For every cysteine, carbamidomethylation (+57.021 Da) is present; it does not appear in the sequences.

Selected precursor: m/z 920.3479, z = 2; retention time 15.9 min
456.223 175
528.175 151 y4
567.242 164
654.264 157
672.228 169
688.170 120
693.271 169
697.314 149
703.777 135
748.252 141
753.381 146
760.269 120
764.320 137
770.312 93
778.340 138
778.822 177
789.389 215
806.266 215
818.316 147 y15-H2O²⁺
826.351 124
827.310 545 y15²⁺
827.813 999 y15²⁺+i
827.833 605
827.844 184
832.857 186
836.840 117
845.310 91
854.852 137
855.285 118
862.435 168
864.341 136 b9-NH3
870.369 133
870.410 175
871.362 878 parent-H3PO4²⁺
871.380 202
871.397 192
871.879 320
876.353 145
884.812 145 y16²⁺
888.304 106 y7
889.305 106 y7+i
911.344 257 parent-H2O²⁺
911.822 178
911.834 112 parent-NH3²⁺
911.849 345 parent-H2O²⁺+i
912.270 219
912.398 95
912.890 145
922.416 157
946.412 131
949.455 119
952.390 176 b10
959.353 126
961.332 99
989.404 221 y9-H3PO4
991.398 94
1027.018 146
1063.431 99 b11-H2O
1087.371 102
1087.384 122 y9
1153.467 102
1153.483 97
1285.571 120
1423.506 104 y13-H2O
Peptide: ADPDGPEAQAEACS(ph)GER [0.90]
Mods: phosphorylation on S14; Elemental formula: C68H107N22O34PS; Error: +1.9 ppm; Backbone bonds with an ion: 5 of 16

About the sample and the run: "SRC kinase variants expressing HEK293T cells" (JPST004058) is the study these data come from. Source species: Homo sapiens. Conditions of this sample: strain: HEK293T; material: cell lysate; extract: TiO2 phosphopeptide enrichment. The enzyme used for digestion was trypsin.